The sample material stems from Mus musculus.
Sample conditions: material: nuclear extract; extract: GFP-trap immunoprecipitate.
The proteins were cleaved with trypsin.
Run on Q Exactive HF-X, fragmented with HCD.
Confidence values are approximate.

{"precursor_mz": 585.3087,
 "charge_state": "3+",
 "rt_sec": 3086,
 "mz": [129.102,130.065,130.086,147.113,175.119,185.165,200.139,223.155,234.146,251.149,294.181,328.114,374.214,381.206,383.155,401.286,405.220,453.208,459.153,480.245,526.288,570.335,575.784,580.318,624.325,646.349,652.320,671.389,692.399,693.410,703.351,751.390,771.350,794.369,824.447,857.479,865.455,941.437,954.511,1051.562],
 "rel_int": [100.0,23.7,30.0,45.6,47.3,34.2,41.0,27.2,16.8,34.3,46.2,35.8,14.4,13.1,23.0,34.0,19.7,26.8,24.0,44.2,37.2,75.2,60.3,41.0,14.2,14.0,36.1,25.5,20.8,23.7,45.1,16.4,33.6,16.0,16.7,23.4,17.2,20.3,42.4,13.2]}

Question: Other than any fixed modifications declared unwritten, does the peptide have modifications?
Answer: No, none.

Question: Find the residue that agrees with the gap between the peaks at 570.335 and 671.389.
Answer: For a gap of 101.054, the match is threonine (T), with residue mass 101.048.

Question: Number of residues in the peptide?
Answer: Its length is 17 residues.

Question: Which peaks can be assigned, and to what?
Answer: {"570.335": "y6", "175.119": "y1", "703.351": "b7", "954.511": "y9", "526.288": "y10++", "251.149": "b2", "223.155": "a2", "453.208": "int PGPSN", "671.389": "y7", "405.220": "b4", "374.214": "y4", "1051.562": "y10"}

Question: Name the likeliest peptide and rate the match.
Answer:
1) HLPGPSNPPWTPVGAAR (0.99)

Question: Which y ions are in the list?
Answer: y1, y4, y6, y7, y9 and y10.

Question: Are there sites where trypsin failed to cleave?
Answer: No missed sites.